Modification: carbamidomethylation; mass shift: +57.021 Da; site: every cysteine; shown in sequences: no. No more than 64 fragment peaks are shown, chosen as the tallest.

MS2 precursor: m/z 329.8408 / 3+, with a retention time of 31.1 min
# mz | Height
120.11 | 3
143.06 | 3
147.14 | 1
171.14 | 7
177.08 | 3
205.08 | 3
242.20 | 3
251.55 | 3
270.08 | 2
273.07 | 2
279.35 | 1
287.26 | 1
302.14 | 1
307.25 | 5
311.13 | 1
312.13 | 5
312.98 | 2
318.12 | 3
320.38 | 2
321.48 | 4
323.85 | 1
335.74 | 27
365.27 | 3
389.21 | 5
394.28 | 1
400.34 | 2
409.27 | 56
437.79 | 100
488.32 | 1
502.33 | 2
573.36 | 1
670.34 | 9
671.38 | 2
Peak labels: 365.27 -> y3; 502.33 -> y4; 251.55 -> y4++; 670.34 -> y6; 335.74 -> y6++; 409.27 -> y7++; 437.79 -> y8++; 171.14 -> b2; 318.12 -> b3; 312.13 -> b6++; 143.06 -> a2; 120.11 -> Imm-F; 671.38 -> y6 isotope
Matches:
* LGFPAHMSK (secure)
Modifications: none | Calculated monoisotopic mass: 986.5008 Da | Error: -0.2 ppm | Explained intensity: 83% | From protein: tRNA pseudouridine synthase B (truB, A6QGH0) | Location: 190-198 | Protein's organism: Staphylococcus aureus | Observed mass: 986.501 Da | Order not fixed by the main ion series: P4-A5, M7-K9

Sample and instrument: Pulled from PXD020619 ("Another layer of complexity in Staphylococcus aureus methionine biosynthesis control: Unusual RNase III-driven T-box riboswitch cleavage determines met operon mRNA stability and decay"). The sample material stems from Staphylococcus aureus subsp. aureus str. Newman. Conditions of this sample: strain: Newman; material: cells; medium: chemically defined medium without methionine; treatment: methionine addition after methionine deprivation; dose: 10 mM methionine; time: 60 min after methionine addition; method: Orbitrap Elite, label-free. The digestion used trypsin. Fragmentation method: CID. MS2 resolution: low (0.5 m/z tolerance).